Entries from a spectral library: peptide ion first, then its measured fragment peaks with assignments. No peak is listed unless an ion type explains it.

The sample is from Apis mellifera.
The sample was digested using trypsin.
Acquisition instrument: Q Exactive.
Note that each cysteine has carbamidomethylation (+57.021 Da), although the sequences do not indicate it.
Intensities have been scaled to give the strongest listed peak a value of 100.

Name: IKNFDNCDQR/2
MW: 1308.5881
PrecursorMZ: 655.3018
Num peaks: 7
175.119 27 y1
303.177 58 y2
692.276 32 y5
807.303 26 y6
954.370 41 y7
1051.387 13 y8-NH3
1068.416 100 y8
Est. probability: 99%